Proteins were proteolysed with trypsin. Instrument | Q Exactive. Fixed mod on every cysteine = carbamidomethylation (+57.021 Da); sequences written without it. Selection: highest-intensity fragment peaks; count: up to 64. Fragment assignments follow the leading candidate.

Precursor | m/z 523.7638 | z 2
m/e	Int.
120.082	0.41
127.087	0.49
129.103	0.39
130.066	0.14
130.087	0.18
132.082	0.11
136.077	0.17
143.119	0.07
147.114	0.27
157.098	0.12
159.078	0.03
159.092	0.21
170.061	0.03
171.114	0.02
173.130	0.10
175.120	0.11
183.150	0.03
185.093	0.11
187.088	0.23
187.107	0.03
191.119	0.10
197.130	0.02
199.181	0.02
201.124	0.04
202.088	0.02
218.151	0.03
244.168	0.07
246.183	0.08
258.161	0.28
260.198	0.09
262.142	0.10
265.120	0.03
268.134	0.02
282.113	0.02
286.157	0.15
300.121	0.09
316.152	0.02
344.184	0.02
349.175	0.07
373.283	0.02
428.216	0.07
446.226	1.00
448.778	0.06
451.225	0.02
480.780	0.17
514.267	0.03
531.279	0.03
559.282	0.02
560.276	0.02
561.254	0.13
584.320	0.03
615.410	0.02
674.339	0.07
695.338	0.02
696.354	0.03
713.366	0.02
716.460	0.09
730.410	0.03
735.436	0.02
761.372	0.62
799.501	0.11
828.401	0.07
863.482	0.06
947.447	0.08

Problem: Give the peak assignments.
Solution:
147.114 y1 +K
262.142 y2 +D
349.175 y3 +S
446.226 y4 +P
561.254 y5 +D
674.339 y6 +L
761.372 y7 +S
947.447 y8 +W
286.157 b2 +VW
129.103 y1-18
130.087 y1-17
428.216 y4-18
258.161 a2
157.098 internal PS-28
173.130 internal SL-28
185.093 internal PS
201.124 internal SL
300.121 internal DPS
316.152 internal SLD
159.092 immonium W

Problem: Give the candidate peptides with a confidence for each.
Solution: VWSLDPSDK [0.99]

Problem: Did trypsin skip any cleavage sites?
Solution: Missed sites: 0.

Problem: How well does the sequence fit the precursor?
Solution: Calculated m/z 523.7613 implies an error of +4.8 ppm.

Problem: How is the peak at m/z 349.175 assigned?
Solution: The ion y3 accounts for m/z 349.175: the last 3 residues (SDK), charge 1+.

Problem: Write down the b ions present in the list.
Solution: b2.